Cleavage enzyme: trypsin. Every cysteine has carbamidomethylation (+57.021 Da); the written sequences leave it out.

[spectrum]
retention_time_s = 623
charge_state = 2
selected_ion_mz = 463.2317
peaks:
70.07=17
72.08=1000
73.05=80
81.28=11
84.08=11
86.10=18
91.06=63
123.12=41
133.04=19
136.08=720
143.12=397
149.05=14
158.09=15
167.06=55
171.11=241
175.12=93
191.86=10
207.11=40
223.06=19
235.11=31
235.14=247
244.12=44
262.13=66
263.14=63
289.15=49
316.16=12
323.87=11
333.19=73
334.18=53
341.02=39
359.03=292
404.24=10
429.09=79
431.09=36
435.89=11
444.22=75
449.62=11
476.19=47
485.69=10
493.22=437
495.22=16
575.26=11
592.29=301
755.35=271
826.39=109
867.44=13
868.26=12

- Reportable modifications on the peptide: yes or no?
  None.

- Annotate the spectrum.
  175.12 is y1, 333.19 is y3, 493.22 is y4, 592.29 is y5, 755.35 is y6, 826.39 is y7, 171.11 is b2, 334.18 is b3, 158.09 is y1-17, 476.19 is y4-17, 143.12 is a2, 207.11 is AY-28 internal, 235.11 is AY internal, 235.14 is YV-28 internal, 263.14 is YV internal, 72.08 is imm. V, 133.04 is imm. C(cam), 136.08 is imm. Y

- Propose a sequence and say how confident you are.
  1) VAYVCSAR - secure, 99%

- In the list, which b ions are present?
  b2 and b3.

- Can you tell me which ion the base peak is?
  The ion at m/z 72.08 is imm. V, corresponding to the immonium ion of valine.

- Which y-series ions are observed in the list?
  y1, y3, y4, y5, y6 and y7.

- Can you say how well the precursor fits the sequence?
  We calculate m/z 463.2316, so the error is +0.1 ppm.